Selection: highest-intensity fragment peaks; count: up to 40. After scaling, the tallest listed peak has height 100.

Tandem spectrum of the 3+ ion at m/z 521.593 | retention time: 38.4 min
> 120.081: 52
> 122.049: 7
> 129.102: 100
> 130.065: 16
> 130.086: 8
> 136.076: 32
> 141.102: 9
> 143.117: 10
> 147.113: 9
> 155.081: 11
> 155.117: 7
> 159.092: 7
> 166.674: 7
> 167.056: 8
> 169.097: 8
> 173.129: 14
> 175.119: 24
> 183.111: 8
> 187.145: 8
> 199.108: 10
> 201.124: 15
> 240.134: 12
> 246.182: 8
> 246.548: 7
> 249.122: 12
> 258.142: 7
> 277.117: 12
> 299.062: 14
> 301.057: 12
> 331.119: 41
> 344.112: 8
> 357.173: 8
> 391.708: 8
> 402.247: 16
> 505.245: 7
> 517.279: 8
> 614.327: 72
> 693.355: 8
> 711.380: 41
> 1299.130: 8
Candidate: FEKSSMAAPPDNLR
Estimated confidence: 99%
Monoisotopic mass: 1561.7559 Da
Matched intensity: 39%
Cleavages seen: 7 of 13
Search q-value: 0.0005
Measured neutral mass: 1561.757 Da
Cleavage: one end was not made by the enzyme
Residues the ladder does not order: F1-E2, K3-A7, N12-L13
Identified fragments:
> 120.081: 52 (imm. F)
> 122.049: 7 (none)
> 129.102: 100 (none)
> 130.065: 16 (none)
> 130.086: 8 (none)
> 136.076: 32 (none)
> 141.102: 9 (none)
> 143.117: 10 (none)
> 147.113: 9 (none)
> 155.081: 11 (none)
> 155.117: 7 (none)
> 159.092: 7 (none)
> 166.674: 7 (none)
> 167.056: 8 (none)
> 169.097: 8 (none)
> 173.129: 14 (none)
> 175.119: 24 (y1)
> 183.111: 8 (none)
> 187.145: 8 (none)
> 199.108: 10 (none)
> 201.124: 15 (none)
> 240.134: 12 (internal AAP)
> 246.182: 8 (none)
> 246.548: 7 (none)
> 249.122: 12 (a2)
> 258.142: 7 (none)
> 277.117: 12 (b2)
> 299.062: 14 (none)
> 301.057: 12 (none)
> 331.119: 41 (none)
> 344.112: 8 (none)
> 357.173: 8 (none)
> 391.708: 8 (y7²⁺)
> 402.247: 16 (y3)
> 505.245: 7 (none)
> 517.279: 8 (y4)
> 614.327: 72 (y5)
> 693.355: 8 (y6-H2O)
> 711.380: 41 (y6)
> 1299.130: 8 (none)

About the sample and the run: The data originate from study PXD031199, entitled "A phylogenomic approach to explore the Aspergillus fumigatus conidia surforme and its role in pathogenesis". Conditions of this sample: material: conidial surface peptides (trypsin shaving); medium: potato dextrose agar. The digesting enzyme was trypsin. The data come from Q Exactive HF.